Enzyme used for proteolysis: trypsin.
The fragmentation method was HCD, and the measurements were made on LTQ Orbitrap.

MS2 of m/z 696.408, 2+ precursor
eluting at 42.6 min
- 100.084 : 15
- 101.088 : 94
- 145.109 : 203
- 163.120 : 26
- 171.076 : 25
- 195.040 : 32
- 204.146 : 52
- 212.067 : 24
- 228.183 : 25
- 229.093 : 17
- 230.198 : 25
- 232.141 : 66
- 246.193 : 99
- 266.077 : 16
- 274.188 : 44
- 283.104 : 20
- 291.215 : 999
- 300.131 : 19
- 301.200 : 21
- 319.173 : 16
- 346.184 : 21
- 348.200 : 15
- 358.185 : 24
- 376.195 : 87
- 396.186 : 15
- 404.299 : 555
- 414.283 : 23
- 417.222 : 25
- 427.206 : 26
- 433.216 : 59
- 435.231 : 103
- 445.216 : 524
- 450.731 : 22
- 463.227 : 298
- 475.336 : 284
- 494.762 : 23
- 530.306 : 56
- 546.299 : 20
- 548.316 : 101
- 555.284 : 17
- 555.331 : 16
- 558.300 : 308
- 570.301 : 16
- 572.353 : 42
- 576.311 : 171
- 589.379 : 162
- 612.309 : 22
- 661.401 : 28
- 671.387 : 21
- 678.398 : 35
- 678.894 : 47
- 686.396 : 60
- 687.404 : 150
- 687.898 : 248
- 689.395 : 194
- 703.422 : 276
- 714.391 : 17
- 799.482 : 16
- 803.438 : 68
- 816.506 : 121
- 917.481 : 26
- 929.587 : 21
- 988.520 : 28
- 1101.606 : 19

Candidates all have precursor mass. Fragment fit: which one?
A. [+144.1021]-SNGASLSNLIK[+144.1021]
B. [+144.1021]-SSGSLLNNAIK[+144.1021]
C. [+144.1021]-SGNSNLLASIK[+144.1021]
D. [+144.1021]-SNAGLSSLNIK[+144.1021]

Selected: B, [+144.1021]-SSGSLLNNAIK[+144.1021].

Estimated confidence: almost certain, 99%
Ion assignments:
tag ion 145.109
a1+ 204.146
internal NN 229.093
b1+ 232.141
y1-NH3+ 274.188
y1+ 291.215
internal NNA 300.131
b2+ 319.173
a3+ 348.200
b3-H2O+ 358.185
b3+ 376.195
y2+ 404.299
a4+ 435.231
b4-H2O+ 445.216
b4+ 463.227
y3+ 475.336
a5+ 548.316
b5-H2O+ 558.300
y4-NH3+ 572.353
b5+ 576.311
y4+ 589.379
a6+ 661.401
b6-H2O+ 671.387
y5-NH3+ 686.396
prec-H2O++ 687.404
prec-NH3++ 687.898
b6+ 689.395
y5+ 703.422
y6-NH3+ 799.482
b7+ 803.438
y6+ 816.506
b8+ 917.481
y7+ 929.587
b9+ 988.520
b10+ 1101.606